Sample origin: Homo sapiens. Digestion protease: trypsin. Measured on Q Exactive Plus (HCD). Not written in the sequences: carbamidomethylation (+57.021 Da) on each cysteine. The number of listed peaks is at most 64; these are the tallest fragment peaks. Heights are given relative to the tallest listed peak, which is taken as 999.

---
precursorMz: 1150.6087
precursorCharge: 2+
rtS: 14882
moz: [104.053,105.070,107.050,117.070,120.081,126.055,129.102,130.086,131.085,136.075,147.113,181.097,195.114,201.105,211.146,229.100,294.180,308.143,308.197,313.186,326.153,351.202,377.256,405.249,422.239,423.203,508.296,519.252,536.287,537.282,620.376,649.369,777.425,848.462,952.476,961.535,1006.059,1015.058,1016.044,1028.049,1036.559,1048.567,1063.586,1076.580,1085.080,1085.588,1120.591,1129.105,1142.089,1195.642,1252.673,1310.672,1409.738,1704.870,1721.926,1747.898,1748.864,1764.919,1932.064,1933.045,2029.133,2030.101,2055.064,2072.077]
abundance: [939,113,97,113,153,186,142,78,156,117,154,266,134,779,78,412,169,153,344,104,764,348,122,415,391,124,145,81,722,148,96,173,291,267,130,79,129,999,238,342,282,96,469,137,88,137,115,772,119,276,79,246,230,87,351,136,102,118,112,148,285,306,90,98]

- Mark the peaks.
  immonium M = 104.053, immonium F = 120.081, y1-H2O = 129.102, y1-NH3 = 130.086, y1 = 147.113, a2 = 201.105, internal PL = 211.146, b2 = 229.100, y2 = 294.180, b3-H2O = 308.143, internal PPL = 308.197, internal LAGA = 313.186, b3 = 326.153, y3 = 351.202, internal PPPL = 405.249, y4 = 422.239, b4 = 423.203, a5 = 508.296, y5-NH3 = 519.252, b5 = 536.287, y6 = 649.369, y8 = 777.425, y9 = 848.462, y10 = 961.535, y20-NH3^2 = 1028.049, y20^2 = 1036.559, y11 = 1048.567, y21-NH3^2 = 1076.580, y21^2 = 1085.080, y21^2 iso1 = 1085.588, precursor-NH3^2 = 1142.089, y12 = 1195.642, y13 = 1310.672, y14 = 1409.738, b17-NH3 = 1747.898, b17 = 1764.919, y20-NH3 = 2055.064

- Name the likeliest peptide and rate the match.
  MPPPLPTR[Deamidated]VDFSLAGALNAGFK
How sure: 90%

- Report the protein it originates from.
  Glial fibrillary acidic protein (GFAP, P14136), residues 42 to 63.

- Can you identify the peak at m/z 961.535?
  m/z 961.535, ion y10, the last 10 residues (LAGALNAGFK), charge 1+.

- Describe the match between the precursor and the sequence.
  The calculated m/z comes out at 1150.6090, for an error of -0.3 ppm.